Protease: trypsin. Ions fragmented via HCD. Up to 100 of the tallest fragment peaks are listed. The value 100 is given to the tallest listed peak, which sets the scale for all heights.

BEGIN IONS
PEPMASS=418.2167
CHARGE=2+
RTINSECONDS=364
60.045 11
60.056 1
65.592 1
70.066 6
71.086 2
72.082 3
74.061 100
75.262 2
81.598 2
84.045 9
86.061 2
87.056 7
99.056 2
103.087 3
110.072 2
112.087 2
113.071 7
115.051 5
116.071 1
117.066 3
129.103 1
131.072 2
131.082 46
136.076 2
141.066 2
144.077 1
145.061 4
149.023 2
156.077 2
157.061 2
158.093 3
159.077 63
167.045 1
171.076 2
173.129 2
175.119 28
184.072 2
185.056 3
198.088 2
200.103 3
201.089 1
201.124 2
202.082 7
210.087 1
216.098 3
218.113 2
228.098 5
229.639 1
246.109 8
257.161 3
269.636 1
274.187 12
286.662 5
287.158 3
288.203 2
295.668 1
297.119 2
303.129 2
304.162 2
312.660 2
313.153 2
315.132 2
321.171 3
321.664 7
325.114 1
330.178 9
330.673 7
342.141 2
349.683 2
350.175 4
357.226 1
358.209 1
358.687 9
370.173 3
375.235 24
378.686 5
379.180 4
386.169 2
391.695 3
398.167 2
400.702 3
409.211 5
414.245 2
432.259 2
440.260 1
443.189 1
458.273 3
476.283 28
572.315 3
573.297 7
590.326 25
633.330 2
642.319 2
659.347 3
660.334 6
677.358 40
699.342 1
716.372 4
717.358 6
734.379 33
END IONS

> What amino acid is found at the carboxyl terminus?
Arginine (R).

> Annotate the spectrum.
175.12 y1 +R; 274.19 y2 +V; 375.24 y3 +T; 476.28 y4 +T; 590.33 y5 +N; 295.67 y5²⁺; 677.36 y6 +S; 734.38 y7 +G; 159.08 b2 +TG; 246.11 b3 +S; 158.09 y1-NH3; 257.16 y2-NH3; 357.23 y3-H2O; 358.21 y3-NH3; 458.27 y4-H2O; 229.64 y4-H2O²⁺; 572.32 y5-H2O; 573.30 y5-NH3; 286.66 y5-H2O²⁺; 659.35 y6-H2O; 660.33 y6-NH3; 330.18 y6-H2O²⁺; 330.67 y6-NH3²⁺; 716.37 y7-H2O; 717.36 y7-NH3; 358.69 y7-H2O²⁺; 141.07 b2-H2O; 228.10 b3-H2O; 342.14 b4-H2O; 443.19 b5-H2O; 74.06 a1; 131.08 a2; 218.11 a3; 409.21 precursor-H2O²⁺; 117.07 int GS-CO; 145.06 int GS; 173.13 int TV-CO; 184.07 int SN-H2O; 198.09 int NT-H2O; 201.12 int TV; 202.08 int SN; 216.10 int NT; 303.13 int SNT; 60.05 immonium S; 72.08 immonium V; 87.06 immonium N; 112.09 immonium R-NH3

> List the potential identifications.
TGSNTTVR 99%

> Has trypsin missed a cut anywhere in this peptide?
No.